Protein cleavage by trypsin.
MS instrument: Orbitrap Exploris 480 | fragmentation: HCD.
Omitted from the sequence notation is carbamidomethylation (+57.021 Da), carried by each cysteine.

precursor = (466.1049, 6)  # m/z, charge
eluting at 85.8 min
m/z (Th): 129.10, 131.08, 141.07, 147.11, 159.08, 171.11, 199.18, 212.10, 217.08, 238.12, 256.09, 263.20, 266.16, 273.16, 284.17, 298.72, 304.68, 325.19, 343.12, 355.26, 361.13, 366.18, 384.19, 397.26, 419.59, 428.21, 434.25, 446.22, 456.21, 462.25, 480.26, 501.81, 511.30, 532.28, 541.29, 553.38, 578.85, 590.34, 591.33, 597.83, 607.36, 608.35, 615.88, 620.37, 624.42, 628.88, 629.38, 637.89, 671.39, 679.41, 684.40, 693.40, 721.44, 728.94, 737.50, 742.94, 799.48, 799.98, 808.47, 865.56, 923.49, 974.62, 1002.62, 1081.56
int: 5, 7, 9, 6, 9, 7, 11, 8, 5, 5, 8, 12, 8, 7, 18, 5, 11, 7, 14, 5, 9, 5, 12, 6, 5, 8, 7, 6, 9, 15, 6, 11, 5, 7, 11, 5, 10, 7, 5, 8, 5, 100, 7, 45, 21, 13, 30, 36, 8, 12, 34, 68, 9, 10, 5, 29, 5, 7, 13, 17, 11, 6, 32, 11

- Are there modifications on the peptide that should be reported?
  No, nothing to report.

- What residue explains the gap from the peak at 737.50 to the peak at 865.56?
  They sit 128.06 apart, and that matches glutamine (Q) (residue mass 128.06).

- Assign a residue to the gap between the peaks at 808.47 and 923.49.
  The residue mass of aspartate (D) is 115.03, which matches the gap of 115.02.

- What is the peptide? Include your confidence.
  LLRGLAIQHPGTQVLIGTDSIPNLHK
Match confidence: 99%

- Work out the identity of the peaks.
  147.11 is y1; 284.17 is y2; 397.26 is y3; 511.30 is y4; 608.35 is y5; 304.68 is y5^2+; 721.44 is y6; 808.47 is y7; 923.49 is y8; 462.25 is y8^2+; 1081.56 is y10; 541.29 is y10^2+; 597.83 is y11^2+; 553.38 is b5; 624.42 is b6; 737.50 is b7; 865.56 is b8; 1002.62 is b9; 501.81 is b9^2+; 578.85 is b11^2+; 629.38 is b12^2+; 693.40 is b13^2+; 742.94 is b14^2+; 799.48 is b15^2+; 129.10 is y1-18; 266.16 is y2-18; 591.33 is y5-17; 532.28 is y10-18^2+; 620.37 is b12-18^2+; 684.40 is b13-18^2+; 199.18 is a2; 974.62 is a9; 131.08 is GT-28 internal; 141.07 is GT-18 internal; 159.08 is GT internal; 171.11 is GL internal; 212.10 is PN internal; 217.08 is TD internal; 325.19 is IPN internal; 361.13 is GTDS internal; 384.19 is PGTQ internal; 799.98 is b15^2+ iso1

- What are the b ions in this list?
  b5, b6, b7, b8, b9, b11, b12, b13, b14 and b15.

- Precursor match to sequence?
  Referenced to the computed m/z of 466.1051, the error is -0.4 ppm.

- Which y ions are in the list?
  y1, y2, y3, y4, y5, y6, y7, y8, y10 and y11.